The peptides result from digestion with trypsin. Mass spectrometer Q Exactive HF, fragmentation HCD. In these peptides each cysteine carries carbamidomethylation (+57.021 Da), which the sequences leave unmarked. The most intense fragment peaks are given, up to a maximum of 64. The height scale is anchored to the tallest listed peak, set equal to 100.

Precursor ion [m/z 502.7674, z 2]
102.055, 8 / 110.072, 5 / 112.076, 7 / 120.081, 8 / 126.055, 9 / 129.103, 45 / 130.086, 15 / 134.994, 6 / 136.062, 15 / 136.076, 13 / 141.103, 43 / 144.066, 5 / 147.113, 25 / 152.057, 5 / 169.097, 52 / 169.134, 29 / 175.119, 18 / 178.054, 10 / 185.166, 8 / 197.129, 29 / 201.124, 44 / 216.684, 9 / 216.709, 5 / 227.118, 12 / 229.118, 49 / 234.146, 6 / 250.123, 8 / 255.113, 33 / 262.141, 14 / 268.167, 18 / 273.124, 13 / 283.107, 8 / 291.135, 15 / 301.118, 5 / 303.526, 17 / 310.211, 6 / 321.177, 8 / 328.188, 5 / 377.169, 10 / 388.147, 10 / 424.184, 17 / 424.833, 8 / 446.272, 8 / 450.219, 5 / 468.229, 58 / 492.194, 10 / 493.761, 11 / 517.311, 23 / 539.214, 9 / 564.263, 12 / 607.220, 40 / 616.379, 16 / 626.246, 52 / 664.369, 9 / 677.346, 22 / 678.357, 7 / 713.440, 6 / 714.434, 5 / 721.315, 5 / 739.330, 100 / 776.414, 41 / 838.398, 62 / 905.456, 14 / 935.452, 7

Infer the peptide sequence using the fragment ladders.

The precursor appears at m/z 502.7674 with charge 2+; its neutral mass is 1003.520 Da.

Take water plus a proton (19.018) as the start and read the y series from the C-terminus:
y1 147.113: +128.095 = K
y2 234.146: +87.033 = S
y3 321.177: +87.031 = S
y4 450.219: +129.042 = E
y5 564.263: +114.044 = N
y6 677.346: +113.083 = L/I
y7 776.414: +99.068 = V
y8 905.456: +129.042 = E
From the final y ion to the full peptide (MH+): 99.07 = V

b ladder from the N-terminus, baseline proton = 1.007:
b2 229.118: +228.111 = a mass that would fit D + L/I, or E + V, or M + P
b3 328.188: +99.070 = V

The matching sequence is VEVLNESSK, which has a calculated mass of 1003.519 Da. Caveat: nothing in these steps tells L from I.

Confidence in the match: 99%
Labelled peaks: 147.113 = y1; 234.146 = y2; 321.177 = y3; 450.219 = y4; 564.263 = y5; 677.346 = y6; 776.414 = y7; 905.456 = y8; 229.118 = b2; 328.188 = b3; 129.103 = y1-H2O; 130.086 = y1-NH3; 201.124 = a2; 493.761 = parent-H2O^2; 102.055 = immonium E